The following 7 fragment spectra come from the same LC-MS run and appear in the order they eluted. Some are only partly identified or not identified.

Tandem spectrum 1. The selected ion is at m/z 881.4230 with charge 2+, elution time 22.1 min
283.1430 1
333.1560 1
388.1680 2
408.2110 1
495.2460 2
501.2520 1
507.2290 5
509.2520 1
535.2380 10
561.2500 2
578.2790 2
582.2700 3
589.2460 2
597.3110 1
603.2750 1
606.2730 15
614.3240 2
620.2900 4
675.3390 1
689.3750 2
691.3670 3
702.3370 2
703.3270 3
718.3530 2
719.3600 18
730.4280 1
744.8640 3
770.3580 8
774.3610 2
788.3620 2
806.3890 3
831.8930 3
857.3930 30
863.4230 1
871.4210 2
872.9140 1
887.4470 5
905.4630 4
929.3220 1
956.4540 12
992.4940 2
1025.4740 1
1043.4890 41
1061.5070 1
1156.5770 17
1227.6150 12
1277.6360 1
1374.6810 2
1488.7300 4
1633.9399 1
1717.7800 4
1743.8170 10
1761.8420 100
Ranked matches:
  VC[+71.0371]NFAISVSSTSSSSSK [fairly confident, 90%]
Share of listed intensity explained: 86%
Precursor neutral mass: 1760.831 Da
Residues whose order the peaks leave open: S10-T11, S14-K17
Marked peaks:
283.1430 1 ?
333.1560 1 NFA internal
388.1680 2 b3
408.2110 1 y4
495.2460 2 y5
501.2520 1 ?
507.2290 5 ?
509.2520 1 ?
535.2380 10 b4
561.2500 2 ?
578.2790 2 a5
582.2700 3 y6
589.2460 2 b5-17
597.3110 1 ?
603.2750 1 ?
606.2730 15 b5
614.3240 2 ?
620.2900 4 ?
675.3390 1 ?
689.3750 2 ?
691.3670 3 a6
702.3370 2 b6-17
703.3270 3 ?
718.3530 2 ?
719.3600 18 b6
730.4280 1 ?
744.8640 3 y15^2
770.3580 8 y8
774.3610 2 ?
788.3620 2 ?
806.3890 3 b7
831.8930 3 y16^2
857.3930 30 y9
863.4230 1 ?
871.4210 2 ?
872.9140 1 precursor-17^2
887.4470 5 b8-18
905.4630 4 b8
929.3220 1 ?
956.4540 12 y10
992.4940 2 b9
1025.4740 1 y11-18
1043.4890 41 y11
1061.5070 1 b10-18
1156.5770 17 y12
1227.6150 12 y13
1277.6360 1 ?
1374.6810 2 y14
1488.7300 4 y15
1633.9399 1 ?
1717.7800 4 ?
1743.8170 10 ?
1761.8420 100 precursor

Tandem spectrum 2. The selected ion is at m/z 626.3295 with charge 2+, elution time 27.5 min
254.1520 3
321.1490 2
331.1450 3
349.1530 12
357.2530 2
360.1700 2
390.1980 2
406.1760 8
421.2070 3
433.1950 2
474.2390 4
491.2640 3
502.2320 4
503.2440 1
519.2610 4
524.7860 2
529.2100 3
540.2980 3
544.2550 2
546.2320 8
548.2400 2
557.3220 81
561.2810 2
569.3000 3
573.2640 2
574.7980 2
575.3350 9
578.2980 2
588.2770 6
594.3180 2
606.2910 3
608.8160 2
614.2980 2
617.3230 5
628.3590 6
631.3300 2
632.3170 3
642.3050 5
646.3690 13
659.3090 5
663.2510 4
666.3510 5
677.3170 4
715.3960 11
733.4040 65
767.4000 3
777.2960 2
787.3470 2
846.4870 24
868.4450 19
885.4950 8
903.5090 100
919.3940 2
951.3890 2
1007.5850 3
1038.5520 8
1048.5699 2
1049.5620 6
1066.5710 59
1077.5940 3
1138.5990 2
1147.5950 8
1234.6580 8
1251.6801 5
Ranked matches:
  NAYGLSAW[+15.9949]VVR [leaning, 70%]
Precursor neutral mass: 1250.644 Da
Marked peaks:
254.1520 3 ?
321.1490 2 ?
331.1450 3 b3-18
349.1530 12 b3
357.2530 2 ?
360.1700 2 ?
390.1980 2 ?
406.1760 8 b4
421.2070 3 YGLS internal
433.1950 2 ?
474.2390 4 LSAW[+15.9949] internal
491.2640 3 a5
502.2320 4 b5-17
503.2440 1 ?
519.2610 4 b5
524.7860 2 y9-18^2
529.2100 3 ?
540.2980 3 ?
544.2550 2 ?
546.2320 8 ?
548.2400 2 ?
557.3220 81 y4-18
561.2810 2 ?
569.3000 3 ?
573.2640 2 ?
574.7980 2 ?
575.3350 9 y4
578.2980 2 a6
588.2770 6 b6-18
594.3180 2 ?
606.2910 3 b6
608.8160 2 ?
614.2980 2 ?
617.3230 5 precursor-18^2
628.3590 6 ?
631.3300 2 ?
632.3170 3 ?
642.3050 5 ?
646.3690 13 y5
659.3090 5 b7-18
663.2510 4 ?
666.3510 5 ?
677.3170 4 ?
715.3960 11 y6-18
733.4040 65 y6
767.4000 3 ?
777.2960 2 ?
787.3470 2 ?
846.4870 24 y7
868.4450 19 ?
885.4950 8 y8-18
903.5090 100 y8
919.3940 2 ?
951.3890 2 ?
1007.5850 3 ?
1038.5520 8 ?
1048.5699 2 y9-18
1049.5620 6 ?
1066.5710 59 y9
1077.5940 3 ?
1138.5990 2 ?
1147.5950 8 ?
1234.6580 8 ?
1251.6801 5 ?

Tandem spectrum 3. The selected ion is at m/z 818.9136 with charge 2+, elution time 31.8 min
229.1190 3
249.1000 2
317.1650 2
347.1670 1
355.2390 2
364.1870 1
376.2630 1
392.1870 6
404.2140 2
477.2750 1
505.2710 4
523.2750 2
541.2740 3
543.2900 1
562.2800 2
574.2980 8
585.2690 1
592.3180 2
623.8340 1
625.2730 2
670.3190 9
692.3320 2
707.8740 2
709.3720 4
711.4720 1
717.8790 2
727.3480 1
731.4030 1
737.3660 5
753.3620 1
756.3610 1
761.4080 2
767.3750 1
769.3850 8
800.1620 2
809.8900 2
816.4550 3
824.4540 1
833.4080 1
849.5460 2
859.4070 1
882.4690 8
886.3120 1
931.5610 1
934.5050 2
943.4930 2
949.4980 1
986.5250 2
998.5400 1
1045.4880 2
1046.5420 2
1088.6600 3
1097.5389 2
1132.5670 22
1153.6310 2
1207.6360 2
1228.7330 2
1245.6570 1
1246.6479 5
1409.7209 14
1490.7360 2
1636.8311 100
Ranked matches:
  DLYLSYLVQ[+0.9840]HEQK [confident, 98%]
Share of listed intensity explained: 67%
Precursor neutral mass: 1635.813 Da
Residues whose order the peaks leave open: E11-Q12
Marked peaks:
229.1190 3 b2
249.1000 2 ?
317.1650 2 ?
347.1670 1 ?
355.2390 2 ?
364.1870 1 a3
376.2630 1 ?
392.1870 6 b3
404.2140 2 y3
477.2750 1 a4
505.2710 4 b4
523.2750 2 y8^2
541.2740 3 y4
543.2900 1 ?
562.2800 2 ?
574.2980 8 b5-18
585.2690 1 ?
592.3180 2 ?
623.8340 1 ?
625.2730 2 ?
670.3190 9 y5
692.3320 2 ?
707.8740 2 ?
709.3720 4 ?
711.4720 1 ?
717.8790 2 ?
727.3480 1 ?
731.4030 1 ?
737.3660 5 b6-18
753.3620 1 ?
756.3610 1 ?
761.4080 2 y12^2
767.3750 1 ?
769.3850 8 y6
800.1620 2 ?
809.8900 2 ?
816.4550 3 ?
824.4540 1 ?
833.4080 1 ?
849.5460 2 ?
859.4070 1 ?
882.4690 8 y7
886.3120 1 ?
931.5610 1 ?
934.5050 2 ?
943.4930 2 ?
949.4980 1 b8-18
986.5250 2 ?
998.5400 1 ?
1045.4880 2 ?
1046.5420 2 ?
1088.6600 3 ?
1097.5389 2 ?
1132.5670 22 y9
1153.6310 2 ?
1207.6360 2 ?
1228.7330 2 ?
1245.6570 1 y10
1246.6479 5 ?
1409.7209 14 ?
1490.7360 2 b12
1636.8311 100 precursor

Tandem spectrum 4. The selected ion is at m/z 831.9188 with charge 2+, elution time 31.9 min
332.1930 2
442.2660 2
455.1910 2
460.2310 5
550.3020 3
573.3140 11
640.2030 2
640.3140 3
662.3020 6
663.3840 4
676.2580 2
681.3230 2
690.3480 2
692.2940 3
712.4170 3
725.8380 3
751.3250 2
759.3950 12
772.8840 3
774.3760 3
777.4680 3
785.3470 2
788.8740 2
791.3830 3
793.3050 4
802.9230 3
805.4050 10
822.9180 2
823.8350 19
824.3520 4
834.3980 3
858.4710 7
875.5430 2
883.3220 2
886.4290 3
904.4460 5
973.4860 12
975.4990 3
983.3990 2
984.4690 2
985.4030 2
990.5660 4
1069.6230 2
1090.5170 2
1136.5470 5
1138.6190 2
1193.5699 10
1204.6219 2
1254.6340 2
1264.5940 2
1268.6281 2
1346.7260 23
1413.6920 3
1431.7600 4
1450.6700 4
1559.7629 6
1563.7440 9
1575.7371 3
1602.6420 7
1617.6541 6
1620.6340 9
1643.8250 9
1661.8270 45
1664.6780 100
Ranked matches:
  VLADAGYDVWLGNNR [confident, 99%]
Share of listed intensity explained: 22%
Precursor neutral mass: 1661.823 Da
Residues whose order the peaks leave open: A3-D4, G12-R15
Marked peaks:
332.1930 2 ?
442.2660 2 ?
455.1910 2 ?
460.2310 5 y4
550.3020 3 ?
573.3140 11 y5
640.2030 2 ?
640.3140 3 ?
662.3020 6 ?
663.3840 4 ?
676.2580 2 ?
681.3230 2 y12-18^2
690.3480 2 b7
692.2940 3 ?
712.4170 3 ?
725.8380 3 y13^2
751.3250 2 ?
759.3950 12 y6
772.8840 3 ?
774.3760 3 ?
777.4680 3 ?
785.3470 2 ?
788.8740 2 ?
791.3830 3 ?
793.3050 4 ?
802.9230 3 ?
805.4050 10 ?
822.9180 2 precursor-18^2
823.8350 19 ?
824.3520 4 ?
834.3980 3 ?
858.4710 7 y7
875.5430 2 ?
883.3220 2 ?
886.4290 3 b9-18
904.4460 5 b9
973.4860 12 y8
975.4990 3 ?
983.3990 2 ?
984.4690 2 ?
985.4030 2 ?
990.5660 4 ?
1069.6230 2 ?
1090.5170 2 b10
1136.5470 5 y9
1138.6190 2 ?
1193.5699 10 y10
1204.6219 2 ?
1254.6340 2 ?
1264.5940 2 y11
1268.6281 2 ?
1346.7260 23 ?
1413.6920 3 ?
1431.7600 4 ?
1450.6700 4 y13
1559.7629 6 ?
1563.7440 9 y14
1575.7371 3 ?
1602.6420 7 ?
1617.6541 6 ?
1620.6340 9 ?
1643.8250 9 ?
1661.8270 45 ?
1664.6780 100 ?

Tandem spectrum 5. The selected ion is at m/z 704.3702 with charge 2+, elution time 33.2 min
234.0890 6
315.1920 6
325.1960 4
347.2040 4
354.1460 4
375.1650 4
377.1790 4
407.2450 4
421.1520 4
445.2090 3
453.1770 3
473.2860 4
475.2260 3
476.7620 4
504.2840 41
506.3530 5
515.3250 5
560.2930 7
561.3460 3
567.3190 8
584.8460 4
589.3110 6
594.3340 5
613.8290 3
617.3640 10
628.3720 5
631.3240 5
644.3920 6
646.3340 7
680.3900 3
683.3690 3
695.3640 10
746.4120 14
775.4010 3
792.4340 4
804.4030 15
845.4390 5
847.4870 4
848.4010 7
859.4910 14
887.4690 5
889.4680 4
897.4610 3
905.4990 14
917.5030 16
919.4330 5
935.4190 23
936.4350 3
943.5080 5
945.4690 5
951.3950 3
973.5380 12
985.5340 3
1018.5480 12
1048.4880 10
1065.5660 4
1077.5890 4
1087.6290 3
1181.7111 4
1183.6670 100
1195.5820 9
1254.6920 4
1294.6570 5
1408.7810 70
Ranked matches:
  IVFLSW[+15.9949]SPDTAR [doubtful, 25%]
  IVFLSWSP[+15.9949]DTAR [doubtful, 15%]
The peaks do not settle the modification site.
Precursor neutral mass: 1406.726 Da
Marked peaks, taking the likeliest candidate:
234.0890 6 ?
315.1920 6 ?
325.1960 4 ?
347.2040 4 y3
354.1460 4 ?
375.1650 4 ?
377.1790 4 ?
407.2450 4 ?
421.1520 4 ?
445.2090 3 y4-17
453.1770 3 ?
473.2860 4 ?
475.2260 3 ?
476.7620 4 ?
504.2840 41 ?
506.3530 5 ?
515.3250 5 ?
560.2930 7 ?
561.3460 3 ?
567.3190 8 ?
584.8460 4 ?
589.3110 6 ?
594.3340 5 ?
613.8290 3 ?
617.3640 10 ?
628.3720 5 ?
631.3240 5 ?
644.3920 6 ?
646.3340 7 ?
680.3900 3 ?
683.3690 3 ?
695.3640 10 precursor-18^2
746.4120 14 ?
775.4010 3 ?
792.4340 4 ?
804.4030 15 ?
845.4390 5 ?
847.4870 4 ?
848.4010 7 y7
859.4910 14 ?
887.4690 5 ?
889.4680 4 ?
897.4610 3 ?
905.4990 14 ?
917.5030 16 ?
919.4330 5 ?
935.4190 23 y8
936.4350 3 ?
943.5080 5 ?
945.4690 5 ?
951.3950 3 ?
973.5380 12 ?
985.5340 3 ?
1018.5480 12 ?
1048.4880 10 y9
1065.5660 4 ?
1077.5890 4 ?
1087.6290 3 ?
1181.7111 4 ?
1183.6670 100 ?
1195.5820 9 y10
1254.6920 4 ?
1294.6570 5 y11
1408.7810 70 ?

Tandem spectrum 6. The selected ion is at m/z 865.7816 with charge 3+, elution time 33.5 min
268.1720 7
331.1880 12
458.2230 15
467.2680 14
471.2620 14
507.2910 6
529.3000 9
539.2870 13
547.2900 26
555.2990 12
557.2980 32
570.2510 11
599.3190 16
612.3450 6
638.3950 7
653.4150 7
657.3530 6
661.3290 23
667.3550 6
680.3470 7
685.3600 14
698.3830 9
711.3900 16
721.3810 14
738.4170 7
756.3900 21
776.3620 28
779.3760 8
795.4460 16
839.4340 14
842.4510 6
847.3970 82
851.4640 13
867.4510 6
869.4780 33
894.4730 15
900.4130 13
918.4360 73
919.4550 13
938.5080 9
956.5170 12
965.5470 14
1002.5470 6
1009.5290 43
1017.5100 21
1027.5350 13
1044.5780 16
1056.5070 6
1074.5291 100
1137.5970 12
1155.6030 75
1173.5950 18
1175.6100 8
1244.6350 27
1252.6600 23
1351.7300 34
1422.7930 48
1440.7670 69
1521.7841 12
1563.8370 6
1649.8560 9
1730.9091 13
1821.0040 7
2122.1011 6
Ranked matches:
  TDAGLVQAISAQPVAVGVAADNPTW[+15.9949]K [leaning, 65%]
  TDAGLVQAISAQPVAVGVAADNP[+15.9949]TWK [doubtful, 10%]
The peaks do not settle the modification site.
Precursor neutral mass: 2594.323 Da
Marked peaks, taking the likeliest candidate:
268.1720 7 ?
331.1880 12 ?
458.2230 15 b5
467.2680 14 ?
471.2620 14 ?
507.2910 6 ?
529.3000 9 a6
539.2870 13 b6-18
547.2900 26 y4
555.2990 12 ?
557.2980 32 b6
570.2510 11 ?
599.3190 16 ?
612.3450 6 ?
638.3950 7 ?
653.4150 7 ?
657.3530 6 ?
661.3290 23 y5
667.3550 6 b7-18
680.3470 7 ?
685.3600 14 b7
698.3830 9 ?
711.3900 16 ?
721.3810 14 ?
738.4170 7 ?
756.3900 21 b8
776.3620 28 y6
779.3760 8 ?
795.4460 16 ?
839.4340 14 ?
842.4510 6 ?
847.3970 82 y7
851.4640 13 b9-18
867.4510 6 ?
869.4780 33 b9
894.4730 15 ?
900.4130 13 y8-18
918.4360 73 y8
919.4550 13 ?
938.5080 9 b10-18
956.5170 12 b10
965.5470 14 ?
1002.5470 6 ?
1009.5290 43 b11-18
1017.5100 21 y9
1027.5350 13 b11
1044.5780 16 ?
1056.5070 6 y10-18
1074.5291 100 y10
1137.5970 12 b12-18
1155.6030 75 b12
1173.5950 18 y11
1175.6100 8 ?
1244.6350 27 y12
1252.6600 23 b13
1351.7300 34 b14
1422.7930 48 b15
1440.7670 69 y14
1521.7841 12 ?
1563.8370 6 ?
1649.8560 9 ?
1730.9091 13 ?
1821.0040 7 ?
2122.1011 6 ?

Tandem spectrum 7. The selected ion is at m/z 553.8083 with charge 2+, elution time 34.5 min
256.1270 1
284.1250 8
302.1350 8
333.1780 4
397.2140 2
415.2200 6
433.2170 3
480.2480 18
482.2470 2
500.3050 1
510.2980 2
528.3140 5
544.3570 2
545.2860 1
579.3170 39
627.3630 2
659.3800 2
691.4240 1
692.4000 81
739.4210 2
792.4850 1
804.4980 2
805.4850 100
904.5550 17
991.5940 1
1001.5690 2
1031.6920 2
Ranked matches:
  DSVLLVFAN[+0.9840]K [fairly confident, 95%]
Share of listed intensity explained: 91%
Precursor neutral mass: 1105.602 Da
Residues whose order the peaks leave open: A8-K10
Marked peaks:
256.1270 1 ?
284.1250 8 b3-18
302.1350 8 b3
333.1780 4 y3
397.2140 2 b4-18
415.2200 6 b4
433.2170 3 ?
480.2480 18 y4
482.2470 2 ?
500.3050 1 ?
510.2980 2 b5-18
528.3140 5 ?
544.3570 2 ?
545.2860 1 ?
579.3170 39 y5
627.3630 2 ?
659.3800 2 ?
691.4240 1 ?
692.4000 81 y6
739.4210 2 ?
792.4850 1 ?
804.4980 2 ?
805.4850 100 y7
904.5550 17 y8
991.5940 1 y9
1001.5690 2 ?
1031.6920 2 ?

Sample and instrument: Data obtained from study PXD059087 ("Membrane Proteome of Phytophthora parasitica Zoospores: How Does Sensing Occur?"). The sample material stems from Phytophthora nicotianae. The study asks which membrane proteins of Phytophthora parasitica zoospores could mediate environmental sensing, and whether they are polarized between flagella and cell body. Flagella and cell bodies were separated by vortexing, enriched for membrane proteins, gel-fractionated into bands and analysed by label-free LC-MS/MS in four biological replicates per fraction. Conditions of this sample: material: zoospore flagella membrane fraction; time: zoospore stage; medium: V8 liquid medium, then 2% water agar for 7 days, zoospores released in water; extract: membrane-enriched (Mem-PER), SDS-PAGE gel band in-gel tryptic digest. Proteins were digested with trypsin. Which instrument? timsTOF Pro.